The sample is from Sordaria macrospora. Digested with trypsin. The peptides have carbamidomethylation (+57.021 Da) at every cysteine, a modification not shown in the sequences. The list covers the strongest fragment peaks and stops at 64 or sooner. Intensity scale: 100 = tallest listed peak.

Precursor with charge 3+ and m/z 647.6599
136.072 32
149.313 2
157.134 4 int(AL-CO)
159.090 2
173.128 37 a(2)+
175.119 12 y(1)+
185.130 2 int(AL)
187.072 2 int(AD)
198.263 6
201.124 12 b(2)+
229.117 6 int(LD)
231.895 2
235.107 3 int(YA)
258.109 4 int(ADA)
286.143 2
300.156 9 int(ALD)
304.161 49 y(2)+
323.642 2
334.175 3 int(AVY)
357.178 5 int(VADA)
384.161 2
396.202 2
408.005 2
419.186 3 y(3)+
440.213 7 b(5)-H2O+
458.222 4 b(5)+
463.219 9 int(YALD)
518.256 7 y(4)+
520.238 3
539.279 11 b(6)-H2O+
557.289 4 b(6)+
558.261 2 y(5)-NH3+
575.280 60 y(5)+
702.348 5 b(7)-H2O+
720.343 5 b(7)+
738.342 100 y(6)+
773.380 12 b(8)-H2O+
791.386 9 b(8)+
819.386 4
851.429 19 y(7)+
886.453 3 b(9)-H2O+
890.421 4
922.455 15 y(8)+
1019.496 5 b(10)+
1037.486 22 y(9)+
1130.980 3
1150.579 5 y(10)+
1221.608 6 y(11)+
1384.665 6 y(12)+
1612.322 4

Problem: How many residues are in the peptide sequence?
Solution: It has 18 residues.

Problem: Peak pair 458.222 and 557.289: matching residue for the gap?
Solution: The gap equals 99.067 and corresponds to valine (V), which has a residue mass of 99.068.

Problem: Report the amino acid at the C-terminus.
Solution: Arginine (R)

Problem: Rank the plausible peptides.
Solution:
#1 TVADAVYALDAIYGVDER [secure]

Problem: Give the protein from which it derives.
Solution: Amidase domain-containing protein (SMACR_00040, A0A8S8ZLD5), residues 275 to 292.

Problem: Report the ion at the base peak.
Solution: The ion at m/z 738.342 is y(6)+, corresponding to the last 6 residues (YGVDER), charge 1+.

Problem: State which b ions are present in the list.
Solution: b2, b5, b6, b7, b8 and b10.